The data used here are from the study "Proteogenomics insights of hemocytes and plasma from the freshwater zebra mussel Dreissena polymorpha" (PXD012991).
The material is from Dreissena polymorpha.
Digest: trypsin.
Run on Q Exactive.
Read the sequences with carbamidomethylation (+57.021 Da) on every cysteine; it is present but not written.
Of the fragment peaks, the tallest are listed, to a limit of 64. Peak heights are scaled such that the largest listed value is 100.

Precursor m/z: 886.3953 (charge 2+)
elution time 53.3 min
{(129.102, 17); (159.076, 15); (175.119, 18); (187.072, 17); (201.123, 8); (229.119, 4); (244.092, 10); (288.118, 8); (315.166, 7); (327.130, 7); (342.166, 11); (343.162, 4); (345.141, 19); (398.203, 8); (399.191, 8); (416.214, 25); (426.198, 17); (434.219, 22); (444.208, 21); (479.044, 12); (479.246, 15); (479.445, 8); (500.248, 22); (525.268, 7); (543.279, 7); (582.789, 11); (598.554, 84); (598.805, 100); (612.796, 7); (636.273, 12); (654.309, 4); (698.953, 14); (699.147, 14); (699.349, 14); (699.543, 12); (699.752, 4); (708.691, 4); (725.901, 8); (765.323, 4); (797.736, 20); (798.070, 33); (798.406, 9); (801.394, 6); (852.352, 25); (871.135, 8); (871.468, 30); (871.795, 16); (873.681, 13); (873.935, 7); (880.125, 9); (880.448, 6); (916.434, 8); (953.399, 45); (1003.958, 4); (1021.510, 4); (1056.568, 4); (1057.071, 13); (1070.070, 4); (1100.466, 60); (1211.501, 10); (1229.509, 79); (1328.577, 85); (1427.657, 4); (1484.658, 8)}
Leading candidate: TGEGVVEFTSESDMQR (confidence 99%)
Mods: none | Intensity explained: 49% | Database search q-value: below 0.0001 | From protein: RRM domain-containing protein (DPMN_096810, A0A9D4L936) | Residues: 179-194
Peak identities:
{(129.102, 17) = unassigned; (159.076, 15) = b2; (175.119, 18) = y1; (187.072, 17) = GE internal; (201.123, 8) = VE-CO internal; (229.119, 4) = VE internal; (244.092, 10) = GEG internal; (288.118, 8) = b3; (315.166, 7) = unassigned; (327.130, 7) = b4-H2O; (342.166, 11) = unassigned; (343.162, 4) = GEGV internal; (345.141, 19) = b4; (398.203, 8) = unassigned; (399.191, 8) = unassigned; (416.214, 25) = a5; (426.198, 17) = b5-H2O; (434.219, 22) = y3; (444.208, 21) = b5; (479.044, 12) = unassigned; (479.246, 15) = unassigned; (479.445, 8) = unassigned; (500.248, 22) = unassigned; (525.268, 7) = b6-H2O; (543.279, 7) = b6; (582.789, 11) = unassigned; (598.554, 84) = unassigned; (598.805, 100) = unassigned; (612.796, 7) = unassigned; (636.273, 12) = y5; (654.309, 4) = b7-H2O; (698.953, 14) = unassigned; (699.147, 14) = unassigned; (699.349, 14) = unassigned; (699.543, 12) = unassigned; (699.752, 4) = unassigned; (708.691, 4) = unassigned; (725.901, 8) = unassigned; (765.323, 4) = y6; (797.736, 20) = unassigned; (798.070, 33) = unassigned; (798.406, 9) = unassigned; (801.394, 6) = unassigned; (852.352, 25) = y7; (871.135, 8) = unassigned; (871.468, 30) = unassigned; (871.795, 16) = unassigned; (873.681, 13) = unassigned; (873.935, 7) = unassigned; (880.125, 9) = unassigned; (880.448, 6) = unassigned; (916.434, 8) = unassigned; (953.399, 45) = y8; (1003.958, 4) = unassigned; (1021.510, 4) = unassigned; (1056.568, 4) = unassigned; (1057.071, 13) = unassigned; (1070.070, 4) = unassigned; (1100.466, 60) = y9; (1211.501, 10) = y10-H2O; (1229.509, 79) = y10; (1328.577, 85) = y11; (1427.657, 4) = y12; (1484.658, 8) = y13}